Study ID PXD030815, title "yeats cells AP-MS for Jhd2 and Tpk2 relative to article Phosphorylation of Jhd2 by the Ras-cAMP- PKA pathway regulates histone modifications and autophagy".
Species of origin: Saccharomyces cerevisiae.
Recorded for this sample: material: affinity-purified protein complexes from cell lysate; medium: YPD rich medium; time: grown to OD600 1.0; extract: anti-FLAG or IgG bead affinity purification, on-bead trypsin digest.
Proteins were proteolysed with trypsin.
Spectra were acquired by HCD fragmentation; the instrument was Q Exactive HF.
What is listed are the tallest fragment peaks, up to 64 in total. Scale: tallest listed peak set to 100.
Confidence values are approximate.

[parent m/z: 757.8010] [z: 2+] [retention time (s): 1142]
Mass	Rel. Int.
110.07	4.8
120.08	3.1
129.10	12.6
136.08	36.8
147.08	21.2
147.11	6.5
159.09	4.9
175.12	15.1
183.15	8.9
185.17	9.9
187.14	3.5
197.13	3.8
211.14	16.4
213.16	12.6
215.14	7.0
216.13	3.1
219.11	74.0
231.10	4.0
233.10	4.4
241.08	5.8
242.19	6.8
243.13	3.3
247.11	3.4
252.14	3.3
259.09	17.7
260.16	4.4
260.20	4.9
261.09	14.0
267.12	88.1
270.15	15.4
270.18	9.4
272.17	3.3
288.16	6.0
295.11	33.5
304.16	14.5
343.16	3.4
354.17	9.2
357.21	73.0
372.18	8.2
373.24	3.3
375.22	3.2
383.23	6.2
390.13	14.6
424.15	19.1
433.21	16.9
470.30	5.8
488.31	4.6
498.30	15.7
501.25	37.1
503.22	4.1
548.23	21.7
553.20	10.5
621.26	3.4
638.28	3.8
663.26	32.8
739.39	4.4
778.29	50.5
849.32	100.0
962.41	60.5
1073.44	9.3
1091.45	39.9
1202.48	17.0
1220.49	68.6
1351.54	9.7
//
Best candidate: YMEELADDDEER
ID confidence: 99%
Mods: none
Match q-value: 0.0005
Taxon: Saccharomyces cerevisiae
Measured neutral mass: 1513.587 Da
Cleavage: one end was not made by the enzyme
Order not shown by the fragments: none
Peak annotations: 136.08 imm Y, 175.12 y1, 215.14 internal EL-CO, 231.10 internal EE-CO, 233.10 internal ME-CO, 241.08 internal EE-H2O, 243.13 internal EL, 259.09 internal EE, 261.09 internal ME, 267.12 a2, 295.11 b2, 304.16 y2, 354.17 internal EEL-H2O, 372.18 internal EEL, 390.13 internal MEE, 424.15 b3, 433.21 y3, 503.22 internal MEEL, 548.23 y4, 553.20 b4, 663.26 y5, 778.29 y6, 849.32 y7, 962.41 y8, 1073.44 y9-H2O, 1091.45 y9, 1202.48 y10-H2O, 1220.49 y10, 1351.54 y11